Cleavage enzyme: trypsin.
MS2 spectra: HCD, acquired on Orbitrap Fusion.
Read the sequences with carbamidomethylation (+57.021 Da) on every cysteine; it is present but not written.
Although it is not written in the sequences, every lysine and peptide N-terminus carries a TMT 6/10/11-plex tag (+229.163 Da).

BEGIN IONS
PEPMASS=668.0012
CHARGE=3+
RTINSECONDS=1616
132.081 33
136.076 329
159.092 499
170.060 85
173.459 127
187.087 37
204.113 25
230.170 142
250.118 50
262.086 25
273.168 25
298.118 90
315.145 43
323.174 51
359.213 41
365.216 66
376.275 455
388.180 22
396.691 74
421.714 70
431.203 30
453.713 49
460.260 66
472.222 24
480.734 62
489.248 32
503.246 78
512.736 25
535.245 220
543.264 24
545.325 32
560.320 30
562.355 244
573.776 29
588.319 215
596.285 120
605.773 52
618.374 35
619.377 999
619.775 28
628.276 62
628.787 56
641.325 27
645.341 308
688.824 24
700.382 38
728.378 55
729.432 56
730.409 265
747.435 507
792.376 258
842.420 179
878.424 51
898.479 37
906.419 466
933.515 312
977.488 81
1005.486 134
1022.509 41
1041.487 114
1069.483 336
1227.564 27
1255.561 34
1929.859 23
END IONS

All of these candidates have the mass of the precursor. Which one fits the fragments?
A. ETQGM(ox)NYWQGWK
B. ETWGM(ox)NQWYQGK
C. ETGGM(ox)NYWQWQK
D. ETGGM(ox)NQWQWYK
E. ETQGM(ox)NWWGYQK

Choice A (ETQGM(ox)NYWQGWK). b and y ions that find a matching peak: 13 for A, 3 for B, 4 for C, 4 for D and 7 for E.

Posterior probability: 0.99
Identified fragments:
* 136.076 = immonium Y
* 159.092 = immonium W
* 230.170 = intact tag
* 262.086 = int. M(ox)N
* 273.168 = y2-NH3(2+)
* 315.145 = int. WQ
* 359.213 = b1
* 376.275 = y1
* 460.260 = b2
* 545.325 = y2-NH3
* 560.320 = a3
* 562.355 = y2
* 588.319 = b3
* 619.377 = y3
* 645.341 = b4
* 728.378 = b5-CH4SO
* 730.409 = y4-NH3
* 747.435 = y4
* 792.376 = b5
* 842.420 = b6-CH4SO
* 878.424 = a6
* 906.419 = b6
* 933.515 = y5
* 1005.486 = b7-CH4SO
* 1041.487 = a7
* 1069.483 = b7
* 1227.564 = a8
* 1255.561 = b8